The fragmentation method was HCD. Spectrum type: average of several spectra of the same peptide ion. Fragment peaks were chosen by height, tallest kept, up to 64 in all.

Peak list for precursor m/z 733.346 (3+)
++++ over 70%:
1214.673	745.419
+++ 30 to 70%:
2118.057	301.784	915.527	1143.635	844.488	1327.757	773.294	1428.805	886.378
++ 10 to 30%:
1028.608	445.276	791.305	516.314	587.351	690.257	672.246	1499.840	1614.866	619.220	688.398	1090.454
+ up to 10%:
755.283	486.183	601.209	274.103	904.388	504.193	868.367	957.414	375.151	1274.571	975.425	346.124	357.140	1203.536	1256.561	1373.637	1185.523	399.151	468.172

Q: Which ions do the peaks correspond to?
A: 445.276 is y4 | 516.314 is y5 +A | 587.351 is y6 +A | 688.398 is y7 +T | 745.419 is y8 +G | 844.488 is y9 +V | 915.527 is y10 +A | 1028.608 is y11 +L | 1143.635 is y12 +D | 1214.673 is y13 +A | 1327.757 is y14 +I | 274.103 is b3 +SGE | 375.151 is b4 +T | 504.193 is b5 +E | 619.220 is b6 +D | 690.257 is b7 +A | 357.140 is b4-H2O | 486.183 is b5-H2O | 601.209 is b6-H2O | 672.246 is b7-H2O | 773.294 is b8-H3PO4 | 886.378 is b9-H3PO4 | 957.414 is b10-H3PO4 | 1185.523 is b12-H3PO4 | 1256.561 is b13-H3PO4 | 346.124 is TED internal

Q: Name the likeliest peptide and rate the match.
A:
1. SGETEDAT(ph)IADLAVGTAAGQIK 0.99

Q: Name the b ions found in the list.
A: b3, b4, b5, b6 and b7.